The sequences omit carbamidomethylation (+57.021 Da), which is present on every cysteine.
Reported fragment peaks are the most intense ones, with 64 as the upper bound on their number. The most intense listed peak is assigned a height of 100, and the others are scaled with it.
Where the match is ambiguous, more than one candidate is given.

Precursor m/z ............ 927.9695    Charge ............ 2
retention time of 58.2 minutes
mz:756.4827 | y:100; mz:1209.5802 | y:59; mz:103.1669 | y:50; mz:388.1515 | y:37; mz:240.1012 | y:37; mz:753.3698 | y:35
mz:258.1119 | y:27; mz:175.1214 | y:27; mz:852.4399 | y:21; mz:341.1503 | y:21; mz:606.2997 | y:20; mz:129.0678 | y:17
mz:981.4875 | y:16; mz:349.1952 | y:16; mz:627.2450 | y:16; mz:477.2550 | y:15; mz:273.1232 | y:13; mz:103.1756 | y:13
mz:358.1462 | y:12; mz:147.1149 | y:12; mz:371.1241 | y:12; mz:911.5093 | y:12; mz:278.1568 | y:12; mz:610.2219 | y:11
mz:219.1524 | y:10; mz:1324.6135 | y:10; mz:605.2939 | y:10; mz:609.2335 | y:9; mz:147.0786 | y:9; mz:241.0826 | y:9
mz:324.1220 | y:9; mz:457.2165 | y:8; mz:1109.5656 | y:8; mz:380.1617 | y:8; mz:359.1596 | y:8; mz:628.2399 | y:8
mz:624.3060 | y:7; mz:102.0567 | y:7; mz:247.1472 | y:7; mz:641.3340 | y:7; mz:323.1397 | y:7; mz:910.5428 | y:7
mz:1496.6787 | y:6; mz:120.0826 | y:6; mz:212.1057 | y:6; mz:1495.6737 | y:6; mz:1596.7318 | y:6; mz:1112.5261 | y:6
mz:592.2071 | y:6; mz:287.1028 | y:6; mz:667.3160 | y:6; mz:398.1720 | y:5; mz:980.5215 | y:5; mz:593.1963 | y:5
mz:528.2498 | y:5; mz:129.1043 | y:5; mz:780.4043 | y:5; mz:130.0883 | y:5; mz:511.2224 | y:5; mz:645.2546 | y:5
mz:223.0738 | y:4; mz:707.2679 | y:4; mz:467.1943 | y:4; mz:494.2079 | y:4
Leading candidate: FVEEQIESLLNQDYK
Confidence in the match: highly likely
Modifications: none | Precursor mass error: +10.6 ppm | Matched intensity: 9% | Source protein: Glycosyltransferase (CKN69_00195, A0A7Z8G679) | Protein positions: 16-30
Explained peaks:
mz,ion
147.1149,y1
667.3160,y5
780.4043,y6
980.5215,y8
1109.5656,y9
247.1472,b2
129.1043,y1-H2O
130.0883,y1-NH3
219.1524,a2
102.0567,imm E
120.0826,imm F
Another precursor seems to contribute: EQTGNDPMEVFEQAMK, 2+, precursor 927.42. Ions: b2 258.1119, y2 278.1568, y3 349.1952, b3 359.1596, y4 477.2550, y5 606.2997, b6 645.2546, y6 753.3698, y7 852.4399, y8 981.4875, y9 1112.5261, y10 1209.5802, y11 1324.6135, y13 1495.6737, y14 1596.7318

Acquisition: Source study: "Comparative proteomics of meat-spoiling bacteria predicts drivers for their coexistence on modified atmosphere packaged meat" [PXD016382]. Recorded for this sample: material: bacterial cells; medium: meat simulation medium; time: exponential growth phase. Enzyme: trypsin. These are HCD spectra acquired on Q Exactive HF-X.